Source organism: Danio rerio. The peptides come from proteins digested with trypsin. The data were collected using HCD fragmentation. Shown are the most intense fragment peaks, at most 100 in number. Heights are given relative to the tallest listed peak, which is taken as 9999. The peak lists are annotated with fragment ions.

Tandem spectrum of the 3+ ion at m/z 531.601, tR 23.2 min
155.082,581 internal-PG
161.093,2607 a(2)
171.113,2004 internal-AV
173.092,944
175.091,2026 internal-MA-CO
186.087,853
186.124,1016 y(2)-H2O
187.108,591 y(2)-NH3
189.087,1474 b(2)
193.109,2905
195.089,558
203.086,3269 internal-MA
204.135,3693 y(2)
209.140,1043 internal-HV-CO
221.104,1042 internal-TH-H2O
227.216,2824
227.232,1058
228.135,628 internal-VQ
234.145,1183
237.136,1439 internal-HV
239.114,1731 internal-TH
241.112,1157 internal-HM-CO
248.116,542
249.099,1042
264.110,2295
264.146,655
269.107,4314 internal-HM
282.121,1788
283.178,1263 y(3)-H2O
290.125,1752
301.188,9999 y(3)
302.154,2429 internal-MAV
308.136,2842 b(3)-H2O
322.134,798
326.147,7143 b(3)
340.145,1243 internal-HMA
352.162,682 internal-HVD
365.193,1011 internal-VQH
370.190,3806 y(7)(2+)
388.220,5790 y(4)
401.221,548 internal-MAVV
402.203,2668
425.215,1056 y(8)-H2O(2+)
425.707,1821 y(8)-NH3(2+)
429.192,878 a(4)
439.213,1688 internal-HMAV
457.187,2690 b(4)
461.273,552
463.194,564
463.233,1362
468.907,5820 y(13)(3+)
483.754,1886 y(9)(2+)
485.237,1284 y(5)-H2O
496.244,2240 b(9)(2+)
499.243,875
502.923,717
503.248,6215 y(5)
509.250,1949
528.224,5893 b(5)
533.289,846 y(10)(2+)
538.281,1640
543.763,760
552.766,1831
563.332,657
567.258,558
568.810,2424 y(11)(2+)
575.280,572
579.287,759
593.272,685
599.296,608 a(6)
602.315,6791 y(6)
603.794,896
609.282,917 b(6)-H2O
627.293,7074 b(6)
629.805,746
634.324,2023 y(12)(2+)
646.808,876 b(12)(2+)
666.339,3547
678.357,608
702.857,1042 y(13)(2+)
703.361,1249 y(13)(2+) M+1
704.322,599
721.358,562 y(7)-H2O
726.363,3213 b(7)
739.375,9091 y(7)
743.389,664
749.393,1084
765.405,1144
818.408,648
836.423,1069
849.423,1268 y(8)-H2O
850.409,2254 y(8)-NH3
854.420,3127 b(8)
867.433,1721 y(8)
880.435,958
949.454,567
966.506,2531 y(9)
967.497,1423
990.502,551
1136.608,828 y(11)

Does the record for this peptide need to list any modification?
No, nothing to report.

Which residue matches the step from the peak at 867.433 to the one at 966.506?
The gap comes to 99.073. The residue that fits is valine (V), residue mass 99.068.

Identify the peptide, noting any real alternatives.
STHMAVVQHVDSPGK
Conf.: very strong, 99%